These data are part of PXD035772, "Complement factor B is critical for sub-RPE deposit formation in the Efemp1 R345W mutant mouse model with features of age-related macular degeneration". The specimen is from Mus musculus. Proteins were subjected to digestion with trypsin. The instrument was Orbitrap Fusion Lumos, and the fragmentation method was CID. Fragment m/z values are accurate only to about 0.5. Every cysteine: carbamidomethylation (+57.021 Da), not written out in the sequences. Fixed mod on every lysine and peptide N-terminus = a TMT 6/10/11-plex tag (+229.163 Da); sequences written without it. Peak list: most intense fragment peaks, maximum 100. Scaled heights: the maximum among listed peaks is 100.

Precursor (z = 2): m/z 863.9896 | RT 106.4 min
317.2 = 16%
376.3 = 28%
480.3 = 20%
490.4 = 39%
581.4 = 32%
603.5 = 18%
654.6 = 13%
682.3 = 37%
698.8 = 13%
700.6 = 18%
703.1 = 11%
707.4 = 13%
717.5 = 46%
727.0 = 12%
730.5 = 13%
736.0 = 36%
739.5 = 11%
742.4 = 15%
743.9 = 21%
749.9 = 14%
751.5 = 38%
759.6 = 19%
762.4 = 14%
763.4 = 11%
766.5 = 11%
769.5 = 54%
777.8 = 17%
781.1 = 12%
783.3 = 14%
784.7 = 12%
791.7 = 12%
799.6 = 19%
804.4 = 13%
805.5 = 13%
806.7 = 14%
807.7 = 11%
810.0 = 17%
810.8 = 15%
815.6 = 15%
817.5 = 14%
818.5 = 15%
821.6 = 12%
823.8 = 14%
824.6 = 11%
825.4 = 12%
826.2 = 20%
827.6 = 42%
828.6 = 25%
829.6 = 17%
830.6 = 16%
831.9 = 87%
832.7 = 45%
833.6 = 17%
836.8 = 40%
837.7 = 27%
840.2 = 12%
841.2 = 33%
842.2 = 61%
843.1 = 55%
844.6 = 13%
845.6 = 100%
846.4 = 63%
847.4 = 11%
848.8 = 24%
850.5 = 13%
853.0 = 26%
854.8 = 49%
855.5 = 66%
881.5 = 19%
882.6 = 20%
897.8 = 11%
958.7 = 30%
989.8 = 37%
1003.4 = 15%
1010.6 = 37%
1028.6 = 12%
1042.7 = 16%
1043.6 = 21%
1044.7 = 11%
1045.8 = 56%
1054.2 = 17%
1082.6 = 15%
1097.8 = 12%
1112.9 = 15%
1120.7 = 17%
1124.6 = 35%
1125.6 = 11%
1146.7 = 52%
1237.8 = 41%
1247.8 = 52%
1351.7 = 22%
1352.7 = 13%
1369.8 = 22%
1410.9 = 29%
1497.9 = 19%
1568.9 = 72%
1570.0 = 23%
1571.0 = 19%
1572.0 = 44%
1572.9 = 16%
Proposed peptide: SYTTSIQNLNK
Posterior probability: 99%
Error: -1.2 ppm | Share of listed intensity explained: 37% | Backbone bonds with an ion: 10 of 10 | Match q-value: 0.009 | Protein's organism: Mus musculus | Residues the ladder does not order: none
Interpreted peaks: 376.3 y1 +K, 490.4 y2 +N, 603.5 y3 +L, 717.5 y4 +N, 845.6 y5 +Q, 958.7 y6 +I, 1045.8 y7 +S, 1146.7 y8 +T, 1247.8 y9 +T, 1410.9 y10 +Y, 317.2 b1 +S, 480.3 b2 +Y, 581.4 b3 +T, 682.3 b4 +T, 769.5 b5 +S, 882.6 b6 +I, 1010.6 b7 +Q, 1124.6 b8 +N, 1237.8 b9 +L, 1351.7 b10 +N, 751.5 b5-H2O, 854.8 parent-H2O 2+, 846.4 y5 isotope, 1125.6 b8 isotope, 1352.7 b10 isotope